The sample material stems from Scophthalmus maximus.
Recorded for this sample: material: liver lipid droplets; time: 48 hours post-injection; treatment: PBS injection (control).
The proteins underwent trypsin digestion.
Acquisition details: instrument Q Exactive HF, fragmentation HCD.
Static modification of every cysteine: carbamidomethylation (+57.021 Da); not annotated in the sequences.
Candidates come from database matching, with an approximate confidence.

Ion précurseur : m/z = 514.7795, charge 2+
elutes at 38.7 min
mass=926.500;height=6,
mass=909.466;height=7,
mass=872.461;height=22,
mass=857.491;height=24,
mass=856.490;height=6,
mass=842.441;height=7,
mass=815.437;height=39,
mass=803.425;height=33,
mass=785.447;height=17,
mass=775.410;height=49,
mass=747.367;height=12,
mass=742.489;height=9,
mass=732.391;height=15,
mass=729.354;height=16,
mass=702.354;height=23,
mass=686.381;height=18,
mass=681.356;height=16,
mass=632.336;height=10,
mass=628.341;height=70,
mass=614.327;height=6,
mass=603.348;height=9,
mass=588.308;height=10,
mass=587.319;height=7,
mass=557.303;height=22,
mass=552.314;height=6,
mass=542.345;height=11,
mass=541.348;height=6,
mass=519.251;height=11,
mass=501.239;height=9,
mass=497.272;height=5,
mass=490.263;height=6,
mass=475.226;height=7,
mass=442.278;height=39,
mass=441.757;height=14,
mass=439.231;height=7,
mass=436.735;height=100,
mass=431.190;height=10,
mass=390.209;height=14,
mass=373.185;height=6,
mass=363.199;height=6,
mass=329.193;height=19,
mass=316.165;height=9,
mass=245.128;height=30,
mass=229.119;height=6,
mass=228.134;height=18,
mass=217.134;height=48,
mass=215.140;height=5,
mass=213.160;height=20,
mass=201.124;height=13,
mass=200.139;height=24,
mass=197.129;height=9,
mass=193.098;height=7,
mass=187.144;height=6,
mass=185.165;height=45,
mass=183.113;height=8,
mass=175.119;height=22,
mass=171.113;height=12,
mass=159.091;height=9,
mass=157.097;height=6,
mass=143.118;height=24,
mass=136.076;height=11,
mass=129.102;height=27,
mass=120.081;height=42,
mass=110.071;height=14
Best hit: GVPFADIPGR
Conf.: 99%
Could also be: nothing close
Mods: none
Theoretical neutral mass: 1027.5451 Da
Intensity explained: 38%
Bond coverage: 7 of 9
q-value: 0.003
Fragment annotation: 175.119 y1, 329.193 y3, 442.278 y4, 557.303 y5, 628.341 y6, 775.410 y7, 872.461 y8, 436.735 y8++, 157.097 b2, 129.102 a2, 316.165 internal-PFA, 431.190 internal-PFAD, 120.081 immonium F